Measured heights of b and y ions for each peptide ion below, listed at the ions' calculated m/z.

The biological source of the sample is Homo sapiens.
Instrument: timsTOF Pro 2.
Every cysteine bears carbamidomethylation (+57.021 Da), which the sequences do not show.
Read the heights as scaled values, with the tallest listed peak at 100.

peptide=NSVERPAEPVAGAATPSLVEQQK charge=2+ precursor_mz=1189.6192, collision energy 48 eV
532.273	61	y4
586.294	100	b5
631.341	55	y5
883.427	38	b8
1349.681	84	b14
1450.729	93	b15

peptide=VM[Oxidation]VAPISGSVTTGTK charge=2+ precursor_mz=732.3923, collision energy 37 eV
247.111	32	b2
346.180	53	b3
406.230	35	y4
417.217	100	b4
514.269	35	b5
606.346	32	y6
627.353	13	b6
693.378	28	y7
750.399	9	y8
837.431	17	y9
957.507	33	b10
1047.568	47	y11
1058.555	2	b11
1118.605	33	y12
1217.674	28	y13

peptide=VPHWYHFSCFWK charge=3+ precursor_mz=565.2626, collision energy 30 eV
333.192	85	y2
480.261	54	y3
506.229	90	y7++
520.267	86	b4
527.748	83	b8++
640.291	86	y4
680.800	92	y9++
681.298	98	b10++
727.323	46	y5
749.330	97	y10++
797.856	100	y11++
820.389	8	b6
874.392	68	y6
1011.451	57	y7
1174.514	90	y8
1214.520	62	b9

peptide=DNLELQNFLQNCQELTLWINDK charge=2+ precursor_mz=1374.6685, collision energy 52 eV
376.183	57	y3
472.204	56	b4
489.267	68	y4
585.288	100	b5
675.346	93	y5
713.346	66	b6
974.458	8	b8
1002.562	57	y8

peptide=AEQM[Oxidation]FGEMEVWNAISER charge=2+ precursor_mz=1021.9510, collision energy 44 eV
476.181	100	b4
689.358	73	y6
875.437	92	y7
940.354	79	b8
1103.548	35	y9
1234.589	54	y10

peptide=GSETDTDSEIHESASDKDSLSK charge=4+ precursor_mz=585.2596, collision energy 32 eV
234.145	65	y2
274.103	29	b3
347.229	62	y3
434.261	77	y4
440.225	51	y8++
549.288	77	y5
583.780	59	y11++
652.310	55	y12++
677.383	47	y6
706.253	18	b7
708.852	92	y13++
773.373	68	y14++
792.410	49	y7
816.889	49	y15++
874.403	53	y16++
879.442	63	y8
924.927	100	y17++
950.479	33	y9
982.440	73	y18++
1032.964	38	y19++
1166.554	45	y11

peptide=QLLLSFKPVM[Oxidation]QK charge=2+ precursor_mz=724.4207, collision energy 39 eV
242.150	17	b2
355.234	31	b3
468.318	19	b4
555.350	77	b5
618.328	55	y5
746.423	40	y6
830.513	24	b7
893.491	26	y7
980.523	100	y8
1093.607	29	y9
1206.692	24	y10
1319.776	20	y11

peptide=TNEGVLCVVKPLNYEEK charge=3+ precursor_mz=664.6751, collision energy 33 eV
345.140	83	b3
609.840	83	y10++
689.855	100	y11++
746.397	96	y12++
888.964	72	y15++
892.441	79	y7
1020.536	98	y8
1119.604	53	y9

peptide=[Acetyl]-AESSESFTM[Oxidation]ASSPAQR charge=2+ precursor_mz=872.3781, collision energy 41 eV
243.098	66	b2
303.178	58	y2
330.130	52	b3
374.215	52	y3
417.162	50	b4
471.267	94	y4
546.204	43	b5
558.299	100	y5
633.236	41	b6
645.331	85	y6
716.369	85	y7
780.305	46	b7
863.404	51	y8
881.352	34	b8
964.452	75	y9
1099.425	35	b10
1111.520	60	y10
1198.552	38	y11
1327.595	33	y12
1414.627	38	y13

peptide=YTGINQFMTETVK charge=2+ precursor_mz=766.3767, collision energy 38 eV
265.118	53	b2
322.140	100	b3
347.229	62	y3
476.271	35	y4
549.267	43	b5
577.319	69	y5
677.325	64	b6
708.360	19	y6
824.394	38	b7
855.428	39	y7
983.487	35	y8
1097.530	45	y9
1267.635	30	y11